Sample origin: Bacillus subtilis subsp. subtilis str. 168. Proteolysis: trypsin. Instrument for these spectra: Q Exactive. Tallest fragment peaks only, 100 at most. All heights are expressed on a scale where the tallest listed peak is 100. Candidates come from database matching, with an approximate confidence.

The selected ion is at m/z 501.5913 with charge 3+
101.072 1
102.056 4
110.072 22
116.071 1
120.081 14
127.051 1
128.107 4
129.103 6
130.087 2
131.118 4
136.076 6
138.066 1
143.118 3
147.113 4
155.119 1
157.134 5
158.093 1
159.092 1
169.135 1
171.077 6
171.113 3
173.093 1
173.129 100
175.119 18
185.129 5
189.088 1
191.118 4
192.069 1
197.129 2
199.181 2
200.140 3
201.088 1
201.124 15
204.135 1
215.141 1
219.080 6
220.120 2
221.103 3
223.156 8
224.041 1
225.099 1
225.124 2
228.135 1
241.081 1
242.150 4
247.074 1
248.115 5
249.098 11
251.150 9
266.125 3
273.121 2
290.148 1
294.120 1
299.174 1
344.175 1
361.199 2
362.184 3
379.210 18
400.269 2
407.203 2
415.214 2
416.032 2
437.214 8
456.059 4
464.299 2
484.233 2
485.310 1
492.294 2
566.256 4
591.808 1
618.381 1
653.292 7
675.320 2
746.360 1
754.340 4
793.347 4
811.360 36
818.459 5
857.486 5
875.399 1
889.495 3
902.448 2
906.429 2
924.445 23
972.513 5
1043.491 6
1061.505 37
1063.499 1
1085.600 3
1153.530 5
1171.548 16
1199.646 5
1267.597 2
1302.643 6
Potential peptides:
#1 SLIQHLGTSEFDR (99%)
Modified residues: none
Molecular formula: C65H103N19O22
Calculated monoisotopic mass: 1501.7525 Da
Mass error: -0.3 ppm
Bonds covered: 10 of 12
Organism: Bacillus subtilis
Interpreted peaks:
101.072,imm. Q
102.056,imm. E
110.072,imm. H
120.081,imm. F
143.118,internal-LG-CO
158.093,y1-NH3
171.077,internal-TS-H2O
171.113,internal-LG
173.129,a2
175.119,y1
189.088,internal-TS
201.124,b2
223.156,internal-HL-CO
242.150,internal-IQ
251.150,internal-HL
266.125,internal-QH
273.121,y2-NH3
290.148,y2
379.210,internal-IQH
437.214,y3
492.294,internal-LIQH
566.256,y4
653.292,y5
754.340,y6
793.347,y7-H2O
811.360,y7
906.429,y8-H2O
924.445,y8
1043.491,y9-H2O
1061.505,y9
1171.548,y10-H2O
1302.643,y11